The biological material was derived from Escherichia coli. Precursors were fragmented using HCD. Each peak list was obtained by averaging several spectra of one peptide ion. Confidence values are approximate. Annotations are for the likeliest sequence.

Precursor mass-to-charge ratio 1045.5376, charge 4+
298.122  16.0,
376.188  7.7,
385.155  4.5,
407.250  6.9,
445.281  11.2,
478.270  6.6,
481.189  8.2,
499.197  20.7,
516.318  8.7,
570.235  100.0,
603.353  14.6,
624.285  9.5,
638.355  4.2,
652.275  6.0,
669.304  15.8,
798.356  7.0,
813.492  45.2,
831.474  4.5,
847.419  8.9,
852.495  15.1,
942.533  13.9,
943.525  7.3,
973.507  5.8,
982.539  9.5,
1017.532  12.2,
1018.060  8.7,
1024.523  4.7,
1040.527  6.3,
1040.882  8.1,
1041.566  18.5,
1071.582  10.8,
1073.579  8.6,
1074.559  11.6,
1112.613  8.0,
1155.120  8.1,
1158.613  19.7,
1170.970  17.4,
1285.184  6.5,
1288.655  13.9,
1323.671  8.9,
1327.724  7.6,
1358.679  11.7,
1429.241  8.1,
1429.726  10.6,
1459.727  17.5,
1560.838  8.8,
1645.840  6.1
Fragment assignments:
  445.281 y4
  516.318 y5
  603.353 y6
  813.492 y8
  407.250 y8^2
  942.533 y9
  1071.582 y10
  1158.613 y11
  1358.679 y13
  1459.727 y14
  1645.840 y16
  1170.970 y31^3
  298.122 b2
  385.155 b3
  499.197 b4
  570.235 b5
  669.304 b6
  798.356 b7
  481.189 b4-H2O
  652.275 b6-NH3
  376.188 VEF internal
  943.525 y9 iso1
Best match: Q(-17.03)WSNAVEFLPEIKPYR(+0.98)LDLLHSVTAESEEPLSAGQIK (favoured); alternatively Q(-17.03)WSN(+0.98)AVEFLPEIKPYRLDLLHSVTAESEEPLSAGQIK (outside chance)
The doubt is over which residue is modified.
Protein: tRNA U34 carboxymethyltransferase (cmoB, P76291)
Protein positions: 41-77
Protein's organism: Escherichia coli